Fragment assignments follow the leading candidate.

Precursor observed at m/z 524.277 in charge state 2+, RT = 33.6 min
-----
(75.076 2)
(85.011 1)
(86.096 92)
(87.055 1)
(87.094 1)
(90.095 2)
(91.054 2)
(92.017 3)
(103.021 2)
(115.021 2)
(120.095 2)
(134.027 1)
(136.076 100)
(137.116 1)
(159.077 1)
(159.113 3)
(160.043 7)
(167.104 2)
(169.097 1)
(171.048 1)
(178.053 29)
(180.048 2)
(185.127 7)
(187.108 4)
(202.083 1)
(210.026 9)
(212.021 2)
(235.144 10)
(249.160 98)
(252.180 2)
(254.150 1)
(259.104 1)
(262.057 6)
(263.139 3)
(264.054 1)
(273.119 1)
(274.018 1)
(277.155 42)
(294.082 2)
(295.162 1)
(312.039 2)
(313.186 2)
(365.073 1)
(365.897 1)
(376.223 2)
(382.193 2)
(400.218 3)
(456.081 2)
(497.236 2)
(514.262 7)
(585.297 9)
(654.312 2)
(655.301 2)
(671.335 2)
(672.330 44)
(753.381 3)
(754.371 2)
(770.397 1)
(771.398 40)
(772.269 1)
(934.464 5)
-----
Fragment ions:
| m/z | ion |
|---|---|
| 185.127 | y1 +R(+10.01) |
| 313.186 | y3 +GA |
| 400.218 | y4 +S |
| 514.262 | y5 +N |
| 585.297 | y6 +A |
| 672.330 | y7 +S |
| 771.398 | y8 +V |
| 934.464 | y9 +Y |
| 277.155 | b2 +IY |
| 376.223 | b3 +V |
| 497.236 | y5-17 |
| 655.301 | y7-17 |
| 753.381 | y8-18 |
| 754.371 | y8-17 |
| 249.160 | a2 |
| 159.077 | int(SA) |
| 159.113 | int(VS-28) |
| 169.097 | int(VS-18) |
| 187.108 | int(VS) |
| 202.083 | int(NS) |
| 235.144 | int(YV-28) |
| 259.104 | int(NSG) |
| 263.139 | int(YV) |
| 273.119 | int(SAN) |
| 86.096 | immonium L/I |
| 87.055 | immonium N |
| 136.076 | immonium Y |
Putative peptide: IYVSANSGAR(+10.01) (almost certain, 99%)
Theoretical neutral mass: 1046.5384 Da | Cleavages seen: 8 of 9 | From protein: Acetyl-CoA carboxylase 1 (ACACA, Q13085) | Location: 1714-1723 | Measured neutral mass: 1046.539 Da | Residues the ladder does not order: G8-A9

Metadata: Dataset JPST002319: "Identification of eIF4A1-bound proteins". The material is from Homo sapiens. Experimental condition: strain: HEK293; material: cells; extract: streptavidin pulldown; silac mix: light naive cells vs heavy SBP-tagged eIF4A1-expressing cells. The protein sample was treated with trypsin for digestion. Which instrument? Q Exactive.